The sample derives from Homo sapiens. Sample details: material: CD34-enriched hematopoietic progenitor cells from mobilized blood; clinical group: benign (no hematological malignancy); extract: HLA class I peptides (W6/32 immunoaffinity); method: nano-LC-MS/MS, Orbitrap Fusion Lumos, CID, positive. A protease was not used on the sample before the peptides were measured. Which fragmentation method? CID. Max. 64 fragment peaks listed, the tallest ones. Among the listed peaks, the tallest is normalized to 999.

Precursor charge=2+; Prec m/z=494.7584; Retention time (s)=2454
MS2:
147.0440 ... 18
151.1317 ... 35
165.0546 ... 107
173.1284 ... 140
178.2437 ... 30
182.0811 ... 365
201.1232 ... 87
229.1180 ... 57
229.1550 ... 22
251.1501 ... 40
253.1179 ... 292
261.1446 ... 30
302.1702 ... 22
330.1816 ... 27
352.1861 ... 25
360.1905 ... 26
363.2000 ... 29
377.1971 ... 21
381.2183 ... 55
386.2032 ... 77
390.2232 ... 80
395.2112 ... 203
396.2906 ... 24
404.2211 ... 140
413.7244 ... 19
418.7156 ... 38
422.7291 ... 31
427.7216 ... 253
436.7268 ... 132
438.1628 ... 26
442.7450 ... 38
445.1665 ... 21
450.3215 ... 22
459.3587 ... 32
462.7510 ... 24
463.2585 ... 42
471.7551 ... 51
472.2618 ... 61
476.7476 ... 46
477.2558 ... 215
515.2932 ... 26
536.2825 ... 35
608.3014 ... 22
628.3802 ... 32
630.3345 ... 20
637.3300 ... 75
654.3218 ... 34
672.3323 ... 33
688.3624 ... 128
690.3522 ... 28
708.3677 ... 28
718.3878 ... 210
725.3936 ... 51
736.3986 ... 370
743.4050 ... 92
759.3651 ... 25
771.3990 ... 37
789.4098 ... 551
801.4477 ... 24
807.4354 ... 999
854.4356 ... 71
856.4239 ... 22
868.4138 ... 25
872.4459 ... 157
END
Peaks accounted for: y1 at 182.0811, internal-DI at 229.1180, y2 at 253.1179, y3 at 352.1861, b8^2+ at 404.2211, b5 at 536.2825, b6 at 637.3300, b7-18 at 718.3878, b7 at 736.3986, b8 at 807.4354
Best match: AVHDITVAY (almost certain, 99%)
Mods: none | Formula: C45H69N11O14 | Mass error: -0.3 ppm | Bond coverage: 4 of 8 | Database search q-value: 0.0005 | From protein: Lysocardiolipin acyltransferase 1 (LCLAT1, Q6UWP7) | Position in protein: 253-261 | Organism: Homo sapiens | Stretches of unproven order: A1-I5
Likely co-fragmented peptide: SLTGRLDEV (2+, m/z 495.27): b2 at 201.1232, b3 at 302.1702, b5 at 515.2932, b6 at 628.3802, y6 at 688.3624, b7 at 743.4050, y7 at 789.4098, b8 at 872.4459